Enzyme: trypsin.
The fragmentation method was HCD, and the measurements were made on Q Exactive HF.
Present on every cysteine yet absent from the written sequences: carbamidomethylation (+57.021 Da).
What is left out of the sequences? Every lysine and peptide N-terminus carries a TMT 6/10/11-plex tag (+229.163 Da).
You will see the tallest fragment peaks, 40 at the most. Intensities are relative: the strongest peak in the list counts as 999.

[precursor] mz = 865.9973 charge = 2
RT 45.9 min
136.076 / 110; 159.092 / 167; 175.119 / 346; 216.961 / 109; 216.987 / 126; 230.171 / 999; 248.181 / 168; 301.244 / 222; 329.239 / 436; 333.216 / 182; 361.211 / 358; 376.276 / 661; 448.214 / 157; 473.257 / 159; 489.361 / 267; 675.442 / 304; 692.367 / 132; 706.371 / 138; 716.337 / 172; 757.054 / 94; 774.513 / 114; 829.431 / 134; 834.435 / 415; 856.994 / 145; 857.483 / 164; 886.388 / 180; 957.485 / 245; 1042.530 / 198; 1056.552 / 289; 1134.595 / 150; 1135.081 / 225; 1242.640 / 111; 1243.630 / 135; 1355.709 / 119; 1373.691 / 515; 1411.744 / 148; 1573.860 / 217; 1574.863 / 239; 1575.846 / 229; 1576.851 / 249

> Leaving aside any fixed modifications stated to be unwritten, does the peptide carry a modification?
Negative.

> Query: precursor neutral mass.
M = (m/z − 1.00728) × 2 = 1729.980 Da.

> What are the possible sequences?
GGEGGELQVWIK
Probability correct: 0.99

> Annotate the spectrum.
230.171: tag ion, 376.276: y1, 675.442: y3, 1056.552: b9, 489.361: y2, 957.485: b8, 716.337: b6, 159.092: immonium W, 857.483: p-NH3^2, 473.257: b3, 856.994: p-H2O^2, 829.431: b7, 1355.709: b11, 774.513: y4, 1242.640: b10

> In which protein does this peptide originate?
Synaptotagmin-like protein 4 (Sytl4, Q8VHQ7), residues 523 to 534.

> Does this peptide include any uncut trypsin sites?
There are none.